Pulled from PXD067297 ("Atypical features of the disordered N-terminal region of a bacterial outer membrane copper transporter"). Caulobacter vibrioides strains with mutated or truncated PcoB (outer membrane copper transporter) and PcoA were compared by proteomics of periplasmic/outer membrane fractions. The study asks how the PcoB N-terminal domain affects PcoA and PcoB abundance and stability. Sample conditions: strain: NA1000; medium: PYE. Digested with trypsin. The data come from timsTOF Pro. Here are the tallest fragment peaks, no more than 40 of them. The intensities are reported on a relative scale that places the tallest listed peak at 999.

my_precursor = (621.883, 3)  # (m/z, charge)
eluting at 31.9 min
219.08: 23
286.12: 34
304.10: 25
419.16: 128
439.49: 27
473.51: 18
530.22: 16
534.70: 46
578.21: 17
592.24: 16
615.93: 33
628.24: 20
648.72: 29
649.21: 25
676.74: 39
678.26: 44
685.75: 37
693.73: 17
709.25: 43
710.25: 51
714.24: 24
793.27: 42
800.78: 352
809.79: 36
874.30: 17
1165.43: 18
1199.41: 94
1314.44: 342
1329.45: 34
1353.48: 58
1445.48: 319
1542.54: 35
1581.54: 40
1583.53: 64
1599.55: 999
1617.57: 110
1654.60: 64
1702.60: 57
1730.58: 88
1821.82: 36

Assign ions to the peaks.
* 419.16 = y4
* 1617.57 = y15
* 304.10 = b3 +DMG
* 874.30 = b8
* 534.70 = b10^2+ +HG
* 1199.41 = b11 +M
* 1314.44 = b12 +D
* 1445.48 = b13 +M
* 1542.54 = b14 +P
* 1599.55 = b15 +G
* 1730.58 = b16 +M
* 800.78 = y15-17^2+
* 648.72 = b12-18^2+
* 649.21 = b12-17^2+
* 714.24 = b13-18^2+
* 1581.54 = b15-18
* 219.08 = a2
* 1702.60 = a16

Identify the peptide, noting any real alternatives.
DMGMGNMHHGMDMPGMD
Probability correct: 99%